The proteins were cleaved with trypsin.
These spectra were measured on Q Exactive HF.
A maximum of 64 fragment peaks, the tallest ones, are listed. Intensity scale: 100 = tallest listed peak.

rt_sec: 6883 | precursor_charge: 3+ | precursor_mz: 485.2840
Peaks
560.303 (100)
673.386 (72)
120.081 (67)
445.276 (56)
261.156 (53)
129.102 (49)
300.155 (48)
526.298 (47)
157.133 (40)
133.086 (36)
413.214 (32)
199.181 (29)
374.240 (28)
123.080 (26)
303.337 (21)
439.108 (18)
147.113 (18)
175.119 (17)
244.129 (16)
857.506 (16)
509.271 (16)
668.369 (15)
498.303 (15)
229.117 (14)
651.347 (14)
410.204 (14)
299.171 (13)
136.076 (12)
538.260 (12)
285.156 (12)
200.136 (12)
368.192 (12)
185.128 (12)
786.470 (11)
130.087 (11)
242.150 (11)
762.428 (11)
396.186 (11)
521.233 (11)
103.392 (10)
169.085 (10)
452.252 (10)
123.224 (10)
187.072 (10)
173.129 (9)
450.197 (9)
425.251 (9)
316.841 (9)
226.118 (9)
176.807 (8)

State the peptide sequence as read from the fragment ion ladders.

The neutral mass calculated from the precursor m/z 485.2840 and charge 3+ is 1452.830 Da.

y series from the C-terminal end, starting value H2O + H+ (19.018):
y1 147.113: +128.095 = K
y2 261.156: +114.043 = N
y3 374.240: +113.084 = L/I
y4 445.276: +71.036 = A
y5 560.303: +115.027 = D
y6 673.386: +113.083 = L/I
y7 786.470: +113.084 = L/I
y8 857.506: +71.036 = A
Step from the last y ion to MH+: 596.33 = an unassigned stretch

b fragments, read from the N-terminus, starting with one proton (1.007):
b2 242.150: +241.143 = a gap that may be L/I + Q (this step gives no order)
b3 299.171: +57.021 = G
b4 413.214: +114.043 = N
b5 526.298: +113.084 = L/I
b7 668.369: +142.071 = possibly A + A

Between the cleavages of b 526.298 and y 857.506, by the precursor mass: 71.04 = A

The steps fix [gap 241.143]GNLAALLDALNK, where a mass stands for residues that they leave open. Mass does not tell L from I, so L stands for either.

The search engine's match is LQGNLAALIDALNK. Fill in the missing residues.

Gap 241.143 -> LQ (241.143)
Total: 1452.830 Da calculated, 1452.830 Da from the precursor.

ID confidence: very strong, 99%
Identified fragments: 560.30 is y5+, 673.39 is y6+, 445.28 is y4+, 261.16 is y2+, 129.10 is y1-H2O+, 300.16 is internal-IDA, 526.30 is b5+, 157.13 is internal-LA-CO, 413.21 is b4+, 374.24 is y3+, 147.11 is y1+, 244.13 is y2-NH3+, 857.51 is y8+, 509.27 is b5-NH3+, 668.37 is b7+, 498.30 is a5+, 229.12 is internal-ID, 651.35 is b7-NH3+, 299.17 is b3+, 285.16 is internal-GNL, 185.13 is internal-LA, 786.47 is y7+, 130.09 is y1-NH3+, 242.15 is b2+, 396.19 is b4-NH3+, 187.07 is internal-DA